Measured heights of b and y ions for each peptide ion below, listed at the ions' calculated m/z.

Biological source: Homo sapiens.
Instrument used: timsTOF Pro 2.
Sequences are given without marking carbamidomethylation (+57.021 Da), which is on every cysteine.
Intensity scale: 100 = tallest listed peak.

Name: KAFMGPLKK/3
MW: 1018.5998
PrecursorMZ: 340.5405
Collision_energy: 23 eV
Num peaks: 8
275.208 41 y2
347.208 16 b3
388.292 100 y3
478.248 36 b4
485.345 46 y4
535.270 21 b5
542.366 74 y5
673.407 70 y6

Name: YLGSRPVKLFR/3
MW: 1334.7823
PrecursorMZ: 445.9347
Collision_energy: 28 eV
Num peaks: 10
322.187 7 y2
380.247 3 y6++
435.271 16 y3
451.266 8 b8++
501.814 4 y8++
530.325 100 y9++
563.366 7 y4
586.867 38 y10++
662.435 4 y5
759.488 17 y6

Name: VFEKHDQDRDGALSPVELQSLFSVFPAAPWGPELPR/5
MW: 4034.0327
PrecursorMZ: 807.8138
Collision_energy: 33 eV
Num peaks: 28
272.172 98 y2
476.256 100 y8++
504.282 12 b4
514.298 22 y4
595.819 43 y11++
611.351 71 y5
668.373 79 y6
669.354 28 y12++
756.367 11 b6
799.882 31 b14++
835.938 80 y15++
854.452 14 y7
884.426 28 b7
897.942 41 b16++
951.505 50 y8
962.463 11 b17++
1000.025 28 y18++
1019.005 81 b18++
1022.542 28 y9
1083.035 12 b19++
1093.579 11 y10
1126.551 66 b20++
1183.093 36 b21++
1190.632 26 y11
1270.581 62 b10
1349.677 37 b24++
1423.211 72 b25++
1523.801 22 y14

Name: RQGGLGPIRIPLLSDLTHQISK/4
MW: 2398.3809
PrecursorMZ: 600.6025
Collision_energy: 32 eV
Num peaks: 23
347.229 40 y3
399.210 28 b4
413.743 52 y7++
468.280 100 b9++
475.287 35 y4
512.294 44 b5
514.772 66 y9++
524.822 65 b10++
569.315 53 b6
573.349 48 b11++
612.346 47 y5
629.891 83 b12++
686.433 49 b13++
713.394 51 y6
729.949 11 b14++
779.452 28 b8
787.462 66 b15++
894.528 65 b17++
941.505 32 y8
963.058 62 b18++
1027.087 38 b19++
1028.537 12 y9
1351.758 25 y12

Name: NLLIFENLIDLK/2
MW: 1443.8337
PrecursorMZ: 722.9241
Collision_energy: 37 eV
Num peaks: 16
228.134 21 b2
260.197 48 y2
341.218 100 b3
375.224 25 y3
454.302 20 b4
488.308 29 y4
601.371 10 b5
601.392 4 y5
715.435 33 y6
730.413 26 b6
844.456 9 b7
844.477 43 y7
957.540 17 b8
991.546 76 y8
1104.630 74 y9
1217.714 40 y10